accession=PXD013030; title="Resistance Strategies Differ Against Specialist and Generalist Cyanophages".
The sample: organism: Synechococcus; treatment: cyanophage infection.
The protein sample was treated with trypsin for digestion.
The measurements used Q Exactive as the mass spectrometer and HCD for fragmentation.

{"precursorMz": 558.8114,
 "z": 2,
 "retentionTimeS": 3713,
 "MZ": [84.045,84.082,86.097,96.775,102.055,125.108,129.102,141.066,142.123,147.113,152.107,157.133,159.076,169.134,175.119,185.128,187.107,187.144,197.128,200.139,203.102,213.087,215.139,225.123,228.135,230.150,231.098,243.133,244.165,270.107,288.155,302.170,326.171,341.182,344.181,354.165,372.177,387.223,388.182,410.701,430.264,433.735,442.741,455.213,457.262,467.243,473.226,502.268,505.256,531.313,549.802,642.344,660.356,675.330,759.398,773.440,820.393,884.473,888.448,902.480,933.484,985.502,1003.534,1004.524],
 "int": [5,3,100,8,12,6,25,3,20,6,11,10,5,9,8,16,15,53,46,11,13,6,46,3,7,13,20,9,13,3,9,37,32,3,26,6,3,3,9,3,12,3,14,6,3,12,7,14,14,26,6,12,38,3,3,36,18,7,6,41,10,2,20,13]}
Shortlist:
1. LTELETK[+58.0055]PK (confidence 0.70)
2. other (confidence 0.30)
Annotation:
imm(E-H2O)	84.045
imm(K-NH3)	84.082
imm(L/I)	86.097
imm(E)	102.055
y1-H2O	129.102
y1	147.113
a2	187.144
b2-H2O	197.128
int(TE-CO)	203.102
int(TE-H2O)	213.087
b2	215.139
int(EL-H2O)	225.123
int(TE)	231.098
int(EL)	243.133
y2	244.165
int(TK[+58.0055])	288.155
b3-H2O	326.171
b3	344.181
int(ELE-H2O)	354.165
int(ELE)	372.177
y6²⁺	387.223
y3	430.264
y7-H2O²⁺	442.741
b4	457.262
int(TELE)	473.226
y8²⁺	502.268
y4	531.313
precursor-H2O²⁺	549.802
y5-H2O	642.344
y5	660.356
y6	773.440
y7-H2O	884.473
y7	902.480
y8	1003.534
y8 13C	1004.524